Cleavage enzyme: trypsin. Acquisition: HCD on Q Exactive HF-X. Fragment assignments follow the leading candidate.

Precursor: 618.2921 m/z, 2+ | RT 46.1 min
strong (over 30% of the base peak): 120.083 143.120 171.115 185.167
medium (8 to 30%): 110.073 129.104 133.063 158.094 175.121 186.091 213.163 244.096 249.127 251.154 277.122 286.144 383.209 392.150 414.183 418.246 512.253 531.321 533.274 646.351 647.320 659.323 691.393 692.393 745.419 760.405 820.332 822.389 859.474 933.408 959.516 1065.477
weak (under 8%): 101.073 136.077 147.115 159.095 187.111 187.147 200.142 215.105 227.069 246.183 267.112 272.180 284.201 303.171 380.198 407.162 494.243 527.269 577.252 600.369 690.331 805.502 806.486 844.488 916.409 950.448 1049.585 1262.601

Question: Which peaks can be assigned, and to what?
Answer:
- 133.063: y1 +N
- 383.209: y3 +HL
- 512.253: y4 +E
- 659.323: y5 +F
- 822.389: y6 +Y
- 950.448: y7 +Q
- 1065.477: y8 +D
- 171.115: b2 +AV
- 286.144: b3 +D
- 494.243: y4-H2O
- 143.120: a2
- 187.111: int(VD-CO)
- 215.105: int(VD)
- 244.096: int(DQ)
- 249.127: int(FE-CO)
- 251.154: int(HL)
- 267.112: int(EH)
- 277.122: int(FE)
- 380.198: int(EHL)
- 407.162: int(DQY)
- 414.183: int(FEH)
- 527.269: int(FEHL)
- 577.252: int(YFEH)
- 101.073: immonium Q
- 110.073: immonium H
- 120.083: immonium F
- 136.077: immonium Y

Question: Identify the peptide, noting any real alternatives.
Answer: AVDQYFEHLN (90%)

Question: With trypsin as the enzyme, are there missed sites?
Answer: No site was missed.

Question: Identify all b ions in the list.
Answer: b2 and b3.

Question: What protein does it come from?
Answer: Holliday junction resolvase RecU (recU, A0AB35FYM4, Leuconostoc gelidum), residues 195 to 204 (not unique: other genes encoding it, 1).